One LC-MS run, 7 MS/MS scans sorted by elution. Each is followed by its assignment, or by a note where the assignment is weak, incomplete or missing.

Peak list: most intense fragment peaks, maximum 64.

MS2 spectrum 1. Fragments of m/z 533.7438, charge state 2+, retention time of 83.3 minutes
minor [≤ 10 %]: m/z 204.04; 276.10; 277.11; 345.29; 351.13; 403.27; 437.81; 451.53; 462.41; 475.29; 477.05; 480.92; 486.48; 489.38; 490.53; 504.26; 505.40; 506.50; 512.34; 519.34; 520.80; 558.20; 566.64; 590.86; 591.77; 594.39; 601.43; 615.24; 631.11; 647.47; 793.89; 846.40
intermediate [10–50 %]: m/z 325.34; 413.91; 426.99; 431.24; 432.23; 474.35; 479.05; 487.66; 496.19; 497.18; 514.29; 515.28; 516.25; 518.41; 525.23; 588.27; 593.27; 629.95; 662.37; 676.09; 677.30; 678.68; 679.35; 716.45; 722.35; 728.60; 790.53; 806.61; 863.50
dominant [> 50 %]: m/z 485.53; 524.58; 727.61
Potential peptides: {"SSGIENGAFQG": 0.99}
Matched intensity: 20%
Explained peaks:
mz,ion
351.13,y3
593.27,y6
722.35,y7
345.29,b4
474.35,b5
588.27,b6
716.45,b8
863.50,b9
846.40,b9-NH3
524.58,prec-H2O 2+
475.29,b5 isotope
594.39,y6 isotope

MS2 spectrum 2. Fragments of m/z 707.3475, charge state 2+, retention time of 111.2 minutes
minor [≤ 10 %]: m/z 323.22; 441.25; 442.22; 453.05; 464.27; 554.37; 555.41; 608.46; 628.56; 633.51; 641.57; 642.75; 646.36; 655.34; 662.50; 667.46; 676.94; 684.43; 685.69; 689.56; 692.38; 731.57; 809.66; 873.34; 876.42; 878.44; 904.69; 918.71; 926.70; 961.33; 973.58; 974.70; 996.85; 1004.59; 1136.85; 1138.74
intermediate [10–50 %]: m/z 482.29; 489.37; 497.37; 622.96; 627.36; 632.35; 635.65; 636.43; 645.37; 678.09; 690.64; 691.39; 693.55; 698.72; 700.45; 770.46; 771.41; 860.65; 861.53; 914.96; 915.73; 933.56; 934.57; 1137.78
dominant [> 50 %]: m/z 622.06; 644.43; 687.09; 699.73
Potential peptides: {"NYYLEVNELEK": 0.60}
Explained peaks:
mz,ion
632.35,y5
731.57,y6
860.65,y7
973.58,y8
441.25,b3
554.37,b4
878.44,b7-H2O

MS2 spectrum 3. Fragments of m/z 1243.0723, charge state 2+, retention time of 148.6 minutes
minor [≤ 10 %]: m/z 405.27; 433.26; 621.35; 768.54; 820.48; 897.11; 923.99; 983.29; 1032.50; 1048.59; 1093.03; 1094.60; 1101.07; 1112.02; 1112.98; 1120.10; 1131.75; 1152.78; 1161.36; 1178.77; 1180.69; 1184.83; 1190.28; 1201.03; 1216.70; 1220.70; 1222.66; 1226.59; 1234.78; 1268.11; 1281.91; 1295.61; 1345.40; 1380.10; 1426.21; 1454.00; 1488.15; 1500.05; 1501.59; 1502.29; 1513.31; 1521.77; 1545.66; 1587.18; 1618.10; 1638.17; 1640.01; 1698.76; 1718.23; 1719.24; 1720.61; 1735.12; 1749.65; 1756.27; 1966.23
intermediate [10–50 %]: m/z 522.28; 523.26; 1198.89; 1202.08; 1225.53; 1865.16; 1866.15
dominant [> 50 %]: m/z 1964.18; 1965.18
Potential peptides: {"LVIDDVRPEDEGDYTFVPDGYA": 0.90}
Matched intensity: 57%
Explained peaks:
mz,ion
522.28,y5
621.35,y6
768.54,y7
1152.78,b10
1281.91,b11
1454.00,b13
1718.23,b15
1865.16,b16
1964.18,b17
1198.89,b21 2+
523.26,y5 isotope
1719.24,b15 isotope
1866.15,b16 isotope
1965.18,b17 isotope

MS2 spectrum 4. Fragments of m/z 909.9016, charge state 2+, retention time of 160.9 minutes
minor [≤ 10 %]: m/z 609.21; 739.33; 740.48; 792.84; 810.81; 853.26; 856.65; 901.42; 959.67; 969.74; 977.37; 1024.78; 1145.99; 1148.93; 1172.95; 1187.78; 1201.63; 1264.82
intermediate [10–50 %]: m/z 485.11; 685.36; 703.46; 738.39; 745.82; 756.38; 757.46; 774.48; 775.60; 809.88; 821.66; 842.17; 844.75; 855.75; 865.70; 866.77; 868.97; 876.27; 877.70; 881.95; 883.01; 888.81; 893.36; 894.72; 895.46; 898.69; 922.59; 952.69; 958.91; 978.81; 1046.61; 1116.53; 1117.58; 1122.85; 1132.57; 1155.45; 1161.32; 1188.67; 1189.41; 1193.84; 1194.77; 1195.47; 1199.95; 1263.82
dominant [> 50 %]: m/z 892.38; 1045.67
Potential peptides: {"GSFTYFAPSNEAWDNL": 0.55}
Explained peaks:
mz,ion
1045.67,y9
1116.53,y10
1263.82,y11
703.46,b6
774.48,b7
1201.63,b11
685.36,b6-H2O
756.38,b7-H2O
757.46,b7-H2O isotope
775.60,b7 isotope
1046.61,y9 isotope
1117.58,y10 isotope
1264.82,y11 isotope

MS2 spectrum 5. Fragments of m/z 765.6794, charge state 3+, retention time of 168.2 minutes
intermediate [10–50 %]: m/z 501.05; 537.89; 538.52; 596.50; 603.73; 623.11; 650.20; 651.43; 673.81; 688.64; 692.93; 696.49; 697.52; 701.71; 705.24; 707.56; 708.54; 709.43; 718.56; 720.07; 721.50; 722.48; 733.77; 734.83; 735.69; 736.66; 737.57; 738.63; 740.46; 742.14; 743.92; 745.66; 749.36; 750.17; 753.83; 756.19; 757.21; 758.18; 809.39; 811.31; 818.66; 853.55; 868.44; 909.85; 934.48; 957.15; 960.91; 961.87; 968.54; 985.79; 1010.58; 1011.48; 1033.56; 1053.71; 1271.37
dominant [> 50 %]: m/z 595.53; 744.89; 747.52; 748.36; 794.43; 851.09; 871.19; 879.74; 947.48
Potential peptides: {"DAM[Oxidation]GFFNDATDVTDALGYVTR": 0.70}
Explained peaks:
mz,ion
595.53,y5
708.54,y6
701.71,b13 2+
794.43,b15 2+
851.09,b16 2+
960.91,b18 2+
1010.58,b19 2+
879.74,y16 2+ or b17 2+
596.50,y5 isotope

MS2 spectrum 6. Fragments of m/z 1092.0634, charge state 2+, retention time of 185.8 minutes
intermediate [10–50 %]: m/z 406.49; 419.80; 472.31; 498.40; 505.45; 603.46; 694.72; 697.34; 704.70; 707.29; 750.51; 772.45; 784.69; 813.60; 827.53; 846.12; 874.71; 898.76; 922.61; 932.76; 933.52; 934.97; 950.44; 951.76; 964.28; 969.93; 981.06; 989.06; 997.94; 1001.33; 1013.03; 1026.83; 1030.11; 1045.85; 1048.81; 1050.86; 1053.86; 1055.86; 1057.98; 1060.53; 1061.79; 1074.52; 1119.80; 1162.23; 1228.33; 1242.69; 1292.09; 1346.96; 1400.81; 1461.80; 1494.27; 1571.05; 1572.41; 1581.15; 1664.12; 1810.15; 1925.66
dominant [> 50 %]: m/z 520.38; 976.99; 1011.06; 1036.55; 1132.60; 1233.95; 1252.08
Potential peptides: {"EMQTISFIPDFAVAIPTFR": 0.90}
Matched intensity: 29%
Explained peaks:
mz,ion
520.38,y4
704.70,y6
874.71,y8
1233.95,y11
1346.96,y12
1494.27,y13
1581.15,y14
603.46,b5
1664.12,b15
406.49,y3-NH3
1119.80,y10-NH3
472.31,b4-H2O
932.76,b8-H2O
1461.80,b13-H2O
922.61,a8

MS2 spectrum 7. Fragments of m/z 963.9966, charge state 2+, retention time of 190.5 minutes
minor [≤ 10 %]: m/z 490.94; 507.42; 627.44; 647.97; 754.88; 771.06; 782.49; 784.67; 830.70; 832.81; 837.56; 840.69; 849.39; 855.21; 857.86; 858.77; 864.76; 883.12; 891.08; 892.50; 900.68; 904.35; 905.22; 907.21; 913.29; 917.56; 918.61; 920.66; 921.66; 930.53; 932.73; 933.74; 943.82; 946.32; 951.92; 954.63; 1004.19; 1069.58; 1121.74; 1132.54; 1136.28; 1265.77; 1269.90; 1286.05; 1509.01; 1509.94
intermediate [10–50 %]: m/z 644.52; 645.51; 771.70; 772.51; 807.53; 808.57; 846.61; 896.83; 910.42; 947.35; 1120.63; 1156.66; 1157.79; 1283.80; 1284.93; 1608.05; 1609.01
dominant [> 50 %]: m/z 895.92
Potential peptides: {"ATLVC[Carbamidomethyl]LISDFYPGAVTVT": 0.90}
Matched intensity: 47%
Explained peaks:
mz,ion
644.52,y7
807.53,y8
954.63,y9
1069.58,y10
1156.66,y11
1269.90,y12
771.70,b7
858.77,b8
1120.63,b10
1283.80,b11
1509.01,b14
1608.05,b15
840.69,b8-H2O
1265.77,b11-H2O
830.70,a8
645.51,y7 isotope
808.57,y8 isotope
1121.74,b10 isotope
1157.79,y11 isotope
1284.93,b11 isotope
1509.94,b14 isotope
1609.01,b15 isotope

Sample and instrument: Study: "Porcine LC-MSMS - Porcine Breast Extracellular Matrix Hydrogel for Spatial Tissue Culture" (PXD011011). Source organism: Sus scrofa domesticus. Experimental condition: material: decellularized breast fatty tissue extracellular matrix. Proteins were digested with trypsin. Measurements were performed with LTQ Orbitrap Elite as the instrument. Fragment masses are of low resolution, good to about 0.5 m/z.